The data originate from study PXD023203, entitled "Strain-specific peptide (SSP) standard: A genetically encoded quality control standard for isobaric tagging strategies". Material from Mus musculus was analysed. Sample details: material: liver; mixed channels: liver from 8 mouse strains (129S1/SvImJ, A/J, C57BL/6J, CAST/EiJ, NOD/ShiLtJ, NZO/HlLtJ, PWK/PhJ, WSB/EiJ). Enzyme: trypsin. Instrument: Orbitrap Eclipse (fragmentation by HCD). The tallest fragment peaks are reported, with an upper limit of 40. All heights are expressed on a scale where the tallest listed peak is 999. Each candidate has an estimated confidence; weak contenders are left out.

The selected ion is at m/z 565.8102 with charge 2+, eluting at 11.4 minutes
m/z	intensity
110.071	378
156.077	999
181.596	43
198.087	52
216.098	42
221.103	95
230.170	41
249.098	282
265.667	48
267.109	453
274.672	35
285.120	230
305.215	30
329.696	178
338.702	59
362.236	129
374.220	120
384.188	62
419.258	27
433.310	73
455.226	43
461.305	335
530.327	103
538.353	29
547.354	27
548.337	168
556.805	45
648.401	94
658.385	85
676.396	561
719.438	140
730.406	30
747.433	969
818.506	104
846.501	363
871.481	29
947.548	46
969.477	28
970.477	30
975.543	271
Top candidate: [TMTpro]-GVSQAVEH, 0.99
Elemental formula: C42[13C]7H80N12[15N]2O16
Monoisotopic mass: 1129.6052 Da
Cleavage: one end was not made by the enzyme
Order not fixed by the main ion series: none
Identified fragments: [(156.077, "y1+ +H"), (285.120, "y2+ +E"), (384.188, "y3+ +V"), (455.226, "y4+ +A"), (362.236, "b1+ +[TMTpro]-G"), (461.305, "b2+ +V"), (548.337, "b3+ +S"), (676.396, "b4+ +Q"), (747.433, "b5+ +A"), (846.501, "b6+ +V"), (975.543, "b7+ +E"), (267.109, "y2-H2O+"), (530.327, "b3-H2O+"), (658.385, "b4-H2O+"), (730.406, "b5-NH3+"), (433.310, "a2+"), (648.401, "a4+"), (719.438, "a5+"), (818.506, "a6+"), (947.548, "a7+"), (556.805, "prec-H2O++"), (198.087, "internal-SQ-H2O"), (216.098, "internal-SQ"), (110.071, "immonium H"), (305.215, "cleaved tag")]